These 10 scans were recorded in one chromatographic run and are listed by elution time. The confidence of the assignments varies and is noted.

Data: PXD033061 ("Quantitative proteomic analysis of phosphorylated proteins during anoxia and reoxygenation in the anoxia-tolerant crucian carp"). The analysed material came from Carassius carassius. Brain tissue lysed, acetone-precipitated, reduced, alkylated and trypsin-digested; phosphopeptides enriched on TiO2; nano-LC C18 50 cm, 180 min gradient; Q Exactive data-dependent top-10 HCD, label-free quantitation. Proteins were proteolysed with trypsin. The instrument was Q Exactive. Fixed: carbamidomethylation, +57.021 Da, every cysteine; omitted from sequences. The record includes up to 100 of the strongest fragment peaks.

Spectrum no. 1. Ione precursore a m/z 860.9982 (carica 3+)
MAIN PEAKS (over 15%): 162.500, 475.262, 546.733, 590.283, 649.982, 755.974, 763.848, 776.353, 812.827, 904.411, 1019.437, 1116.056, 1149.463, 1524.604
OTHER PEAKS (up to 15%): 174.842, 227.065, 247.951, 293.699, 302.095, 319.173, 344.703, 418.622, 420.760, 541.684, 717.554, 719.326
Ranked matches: {"KS[Phospho]KFDSDDEDGEEDGAGEDGVSGR": 0.50, "KSKFDS[Phospho]DDEDGEEDGAGEDGVSGR": 0.40}
The fragments leave the site open.
From protein: Arginine/serine-rich protein PNISR-like isoform X1 (LOC113116029, A0A6P6R1N1)
Matched peaks for the first candidate:
* 776.353 = y8
* 904.411 = y10
* 475.262 = y5
* 1019.437 = y11
* 590.283 = y6
* 1149.463 = b10-H3PO4
* 719.326 = y7
* 319.173 = y3

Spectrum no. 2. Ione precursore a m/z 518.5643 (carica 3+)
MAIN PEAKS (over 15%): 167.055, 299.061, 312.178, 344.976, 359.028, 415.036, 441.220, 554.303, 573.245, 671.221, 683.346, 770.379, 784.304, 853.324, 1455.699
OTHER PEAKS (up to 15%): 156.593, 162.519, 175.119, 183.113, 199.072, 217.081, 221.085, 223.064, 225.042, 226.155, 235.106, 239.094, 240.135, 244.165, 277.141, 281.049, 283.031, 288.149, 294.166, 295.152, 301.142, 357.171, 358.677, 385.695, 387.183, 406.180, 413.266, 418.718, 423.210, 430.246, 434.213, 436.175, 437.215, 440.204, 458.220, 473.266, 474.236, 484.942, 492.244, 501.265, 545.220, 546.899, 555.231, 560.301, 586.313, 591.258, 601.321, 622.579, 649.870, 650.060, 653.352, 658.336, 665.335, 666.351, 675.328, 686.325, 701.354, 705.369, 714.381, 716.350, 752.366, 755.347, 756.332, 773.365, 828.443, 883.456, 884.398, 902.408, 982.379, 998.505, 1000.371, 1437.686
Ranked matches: {"RMS[Phospho]TDLSELEHR": 0.80, "RMST[Phospho]DLSELEHR": 0.20}
The fragments leave the site open.
Matched peaks for the first candidate:
* 770.379 = y6
* 671.221 = b5
* 573.245 = b5-H3PO4
* 554.303 = y4
* 683.346 = y5
* 441.220 = y3
* 312.178 = y2
* 784.304 = b6
* 853.324 = b7-H2O
* 686.325 = b6-H3PO4
* 175.119 = y1
* 665.335 = y5-H2O
* 288.149 = b2
* 902.408 = b8-H3PO4
* 752.366 = y6-H2O
* 385.695 = y6^2
* 773.365 = b7-H3PO4
* 217.081 = internal-TD
* 1000.371 = b8
* 982.379 = b8-H2O
* 423.210 = y3-H2O
* 883.456 = y7
* 458.220 = b4-H3PO4
* 357.171 = b3-H3PO4
* 156.593 = y2^2
* 387.183 = b7-H3PO4^2
* 436.175 = b7^2
* 295.152 = y2-NH3
* 199.072 = internal-TD-H2O
* 294.166 = y2-H2O

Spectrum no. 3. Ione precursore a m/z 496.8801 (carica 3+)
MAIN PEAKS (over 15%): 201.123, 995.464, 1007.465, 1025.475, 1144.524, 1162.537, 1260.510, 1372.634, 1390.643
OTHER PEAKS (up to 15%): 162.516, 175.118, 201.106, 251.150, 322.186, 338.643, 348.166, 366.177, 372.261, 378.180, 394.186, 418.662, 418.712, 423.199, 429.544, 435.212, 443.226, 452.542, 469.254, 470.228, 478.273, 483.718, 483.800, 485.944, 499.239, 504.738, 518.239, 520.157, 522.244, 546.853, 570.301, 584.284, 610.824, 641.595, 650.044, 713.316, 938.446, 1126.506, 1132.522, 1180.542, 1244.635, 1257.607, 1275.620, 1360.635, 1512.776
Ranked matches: {"DLHSS[Phospho]REDFFR": 0.75, "DLHS[Phospho]SREDFFR": 0.25}
The fragments leave the site open.
Matched peaks for the first candidate:
* 1162.537 = y9-H3PO4
* 1025.475 = y8-H3PO4
* 201.123 = a2
* 1260.510 = y9
* 469.254 = y3
* 938.446 = y7-H3PO4
* 1275.620 = y10-H3PO4
* 175.118 = y1
* 366.177 = b3
* 435.212 = y6^2
* 348.166 = b3-H2O
* 713.316 = y5
* 584.284 = y4
* 251.150 = internal-LH
* 322.186 = y2

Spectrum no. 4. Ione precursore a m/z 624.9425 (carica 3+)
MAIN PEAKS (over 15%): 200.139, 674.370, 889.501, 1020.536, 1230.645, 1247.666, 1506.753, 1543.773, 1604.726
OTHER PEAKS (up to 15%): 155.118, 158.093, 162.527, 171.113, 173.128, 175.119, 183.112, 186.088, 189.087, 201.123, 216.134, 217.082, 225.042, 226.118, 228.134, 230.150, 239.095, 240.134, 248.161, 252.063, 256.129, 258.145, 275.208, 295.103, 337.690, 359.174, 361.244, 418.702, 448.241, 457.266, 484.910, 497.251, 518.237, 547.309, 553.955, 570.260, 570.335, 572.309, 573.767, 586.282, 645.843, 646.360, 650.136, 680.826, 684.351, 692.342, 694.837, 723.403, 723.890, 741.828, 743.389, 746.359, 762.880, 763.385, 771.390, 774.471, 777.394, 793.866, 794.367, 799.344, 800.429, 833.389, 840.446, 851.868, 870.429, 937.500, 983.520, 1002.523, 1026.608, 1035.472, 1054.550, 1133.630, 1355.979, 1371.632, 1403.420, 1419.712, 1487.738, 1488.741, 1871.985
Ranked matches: {"GISEQRS[Phospho]PPS[Phospho]PSELTK": 0.98}
Chemical formula: C72H123N21O33P2
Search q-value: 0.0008
Residues whose order the peaks leave open: G1-I2, E4-S7, P8-S10, P11-E13, T15-K16
Matched peaks:
* 1604.726 = y14-H3PO4
* 674.370 = y6
* 171.113 = b2
* 248.161 = y2
* 937.500 = y9-H3PO4
* 743.389 = y7-H3PO4
* 337.690 = y6^2
* 1035.472 = y9
* 694.837 = y12-H3PO4^2
* 518.237 = y9^2
* 361.244 = y3
* 258.145 = b3
* 230.150 = a3
* 840.446 = y8-H3PO4
* 799.344 = y13-H2O^2
* 240.134 = b3-H2O

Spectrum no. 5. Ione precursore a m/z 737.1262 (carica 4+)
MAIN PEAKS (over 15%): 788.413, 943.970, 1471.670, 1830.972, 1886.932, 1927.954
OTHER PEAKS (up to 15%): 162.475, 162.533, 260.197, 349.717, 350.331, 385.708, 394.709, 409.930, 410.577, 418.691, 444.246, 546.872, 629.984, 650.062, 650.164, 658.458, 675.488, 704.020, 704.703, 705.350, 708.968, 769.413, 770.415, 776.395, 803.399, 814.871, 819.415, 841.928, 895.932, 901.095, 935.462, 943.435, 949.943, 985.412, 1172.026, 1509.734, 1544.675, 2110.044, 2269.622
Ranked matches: {"DSGKVTTVVATPGQGPDRPQEVSYTDIK": 0.60}
Matched peaks:
* 1886.932 = y17
* 788.413 = b8
* 943.970 = y17^2
* 770.415 = b8-H2O
* 260.197 = y2
* 935.462 = y17-NH3^2
* 444.246 = b9^2
* 385.708 = b8-H2O^2
* 394.709 = b8^2

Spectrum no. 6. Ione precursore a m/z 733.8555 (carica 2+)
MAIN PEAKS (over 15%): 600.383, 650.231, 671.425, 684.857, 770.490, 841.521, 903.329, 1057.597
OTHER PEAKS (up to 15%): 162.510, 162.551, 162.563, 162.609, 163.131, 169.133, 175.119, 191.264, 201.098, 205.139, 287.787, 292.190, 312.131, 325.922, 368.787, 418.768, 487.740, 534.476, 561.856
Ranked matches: {"NS[Phospho]QSEAVALQAIR": 0.98}
Chemical formula: C57H100N19O24P
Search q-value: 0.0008
Residues whose order the peaks leave open: N1-Q3, S4-E5, L9-I12
Matched peaks:
* 671.425 = y6
* 1057.597 = y10
* 841.521 = y8
* 770.490 = y7
* 684.857 = precursor-H3PO4^2
* 600.383 = y5
* 312.131 = b3-H3PO4
* 175.119 = y1

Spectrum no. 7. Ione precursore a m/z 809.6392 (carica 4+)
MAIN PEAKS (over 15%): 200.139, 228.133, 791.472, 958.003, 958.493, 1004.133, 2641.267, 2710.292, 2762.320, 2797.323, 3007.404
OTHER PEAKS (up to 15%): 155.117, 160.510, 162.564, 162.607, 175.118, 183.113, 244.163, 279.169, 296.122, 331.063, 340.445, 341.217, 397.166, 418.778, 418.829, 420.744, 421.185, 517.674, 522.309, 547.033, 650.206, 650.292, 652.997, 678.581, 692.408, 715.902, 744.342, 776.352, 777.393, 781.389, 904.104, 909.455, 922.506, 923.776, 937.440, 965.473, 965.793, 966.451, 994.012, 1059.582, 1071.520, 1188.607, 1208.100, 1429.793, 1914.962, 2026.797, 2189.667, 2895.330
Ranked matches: {"NLLSS[Phospho]PEGEDKAPSDADLKEHMVGIIFSR": 0.85, "NLLS[Phospho]SPEGEDKAPSDADLKEHMVGIIFSR": 0.10}
The fragments leave the site open.
Chemical formula: C136H220N37O50PS
From protein: E3 ubiquitin-protein ligase MYCBP2 (LOC113109035, A0A6P6Q3W4)
Residues whose order the peaks leave open: N1-L2, S4-S5, P6-E7, G8-A12, S14-D17, L18-K19, G24-I25, I26-S28
Matched peaks for the first candidate:
* 2641.267 = y24
* 2797.323 = y26-H3PO4
* 2710.292 = y25-H3PO4
* 200.139 = a2
* 958.003 = y17^2
* 228.133 = b2
* 791.472 = y7
* 341.217 = b3
* 2895.330 = y26
* 1059.582 = y9
* 965.793 = y26^3
* 692.408 = y6
* 1914.962 = y17
* 1429.793 = y12
* 909.455 = y16^2
* 1208.100 = y22^2
* 1188.607 = y10
* 522.309 = y4
* 922.506 = y8
* 175.118 = y1

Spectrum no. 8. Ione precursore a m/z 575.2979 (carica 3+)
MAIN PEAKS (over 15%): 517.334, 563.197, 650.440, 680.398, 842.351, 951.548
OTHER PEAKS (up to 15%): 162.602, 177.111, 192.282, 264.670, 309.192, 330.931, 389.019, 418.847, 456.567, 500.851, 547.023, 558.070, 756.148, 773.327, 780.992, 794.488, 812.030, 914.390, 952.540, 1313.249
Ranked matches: {"[Gln->pyro-Glu]-QRS[Phospho]GAPISALYGLSLK": 0.90}
Chemical formula: C74H123N20O25P
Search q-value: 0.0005
Residues whose order the peaks leave open: Q1-A5, P6-I7, S8-L10, G12-K16
Matched peaks:
* 563.197 = b5
* 680.398 = y6
* 842.351 = b8-H2O
* 517.334 = y5
* 951.548 = y9
* 773.327 = b7

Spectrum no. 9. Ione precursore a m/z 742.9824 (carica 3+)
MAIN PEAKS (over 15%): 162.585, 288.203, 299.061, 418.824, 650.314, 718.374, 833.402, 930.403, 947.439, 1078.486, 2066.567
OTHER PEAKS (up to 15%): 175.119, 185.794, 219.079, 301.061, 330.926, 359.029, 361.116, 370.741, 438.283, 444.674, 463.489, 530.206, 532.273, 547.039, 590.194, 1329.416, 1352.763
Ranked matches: {"NDCEASLIDMMNDSVEDLR": 0.90}
Chemical formula: C87H143N25O37S3
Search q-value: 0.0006
From protein: Glutathione S-transferase (GST Pi, Q1G1Y5)
Residues whose order the peaks leave open: N1-A5, S6-M10, S14-V15, E16-D17
Matched peaks:
* 947.439 = y8
* 288.203 = y2
* 1078.486 = y9
* 718.374 = y6
* 833.402 = y7
* 532.273 = y4
* 361.116 = internal-CEA
* 590.194 = b5
* 175.119 = y1

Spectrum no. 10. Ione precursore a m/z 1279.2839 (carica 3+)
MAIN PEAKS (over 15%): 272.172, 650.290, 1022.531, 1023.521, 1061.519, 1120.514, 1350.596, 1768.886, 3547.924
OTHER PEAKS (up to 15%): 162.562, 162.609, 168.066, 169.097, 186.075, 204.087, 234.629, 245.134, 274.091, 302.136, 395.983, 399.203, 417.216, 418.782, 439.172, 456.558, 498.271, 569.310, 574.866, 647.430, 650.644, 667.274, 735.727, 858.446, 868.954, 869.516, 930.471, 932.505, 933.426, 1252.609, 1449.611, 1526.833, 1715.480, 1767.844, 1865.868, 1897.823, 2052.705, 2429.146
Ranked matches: {"VVSMLQGSGAMPSLVVEDGLPAFTVTEPEQVEVS[Phospho]PR": 0.90}
Chemical formula: C164H268N41O58PS2
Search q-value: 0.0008
From protein: Delphilin (grid2ipa, A0A6P6KII4)
Residues whose order the peaks leave open: V1-M4, L5-A10, P12-L20, P21-V25, T26-E27, P28-V31, E32-V33, P35-R36
Matched peaks:
* 1120.514 = y9
* 1022.531 = y9-H3PO4
* 1350.596 = y11
* 1061.519 = b11
* 272.172 = y2
* 1865.868 = y16
* 1252.609 = y11-H3PO4
* 930.471 = b10
* 399.203 = b4-H2O
* 169.097 = internal-PA
* 569.310 = y5-H3PO4
* 439.172 = y3
* 933.426 = y16^2
* 417.216 = b4
* 667.274 = y5
* 245.134 = internal-ML